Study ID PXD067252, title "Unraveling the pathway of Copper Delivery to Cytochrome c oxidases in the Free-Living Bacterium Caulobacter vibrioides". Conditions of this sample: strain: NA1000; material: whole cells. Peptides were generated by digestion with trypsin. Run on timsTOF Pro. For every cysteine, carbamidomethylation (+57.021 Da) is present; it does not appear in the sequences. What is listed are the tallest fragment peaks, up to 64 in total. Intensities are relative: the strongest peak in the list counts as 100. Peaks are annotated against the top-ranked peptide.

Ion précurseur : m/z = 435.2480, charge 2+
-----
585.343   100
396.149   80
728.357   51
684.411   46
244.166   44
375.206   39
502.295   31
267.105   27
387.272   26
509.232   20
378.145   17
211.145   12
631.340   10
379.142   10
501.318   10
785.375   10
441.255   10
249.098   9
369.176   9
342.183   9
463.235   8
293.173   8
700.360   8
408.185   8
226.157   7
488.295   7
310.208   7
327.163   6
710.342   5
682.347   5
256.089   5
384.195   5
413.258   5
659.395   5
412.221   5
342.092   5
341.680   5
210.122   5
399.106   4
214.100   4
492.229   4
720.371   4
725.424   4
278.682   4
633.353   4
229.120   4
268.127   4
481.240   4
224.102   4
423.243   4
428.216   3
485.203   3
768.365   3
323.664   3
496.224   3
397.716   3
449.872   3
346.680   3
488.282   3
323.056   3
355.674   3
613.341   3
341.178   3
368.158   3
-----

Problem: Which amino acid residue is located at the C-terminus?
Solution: Lysine, i.e. K.

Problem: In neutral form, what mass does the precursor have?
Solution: 868.481 Da, where the mass equals 2 times (m/z − 1.00728).

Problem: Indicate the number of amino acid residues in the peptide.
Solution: Length: 8 residues.

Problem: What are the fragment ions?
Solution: 244.17 = y2 | 375.21 = y3 | 488.30 = y4 | 585.34 = y5 | 293.17 = y5 2+ | 684.41 = y6 | 226.16 = y2-H2O | 268.13 = b3-NH3 | 342.18 = int PIM | 441.26 = int VPIM

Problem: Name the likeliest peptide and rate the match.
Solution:
  GQVPIMPK | very high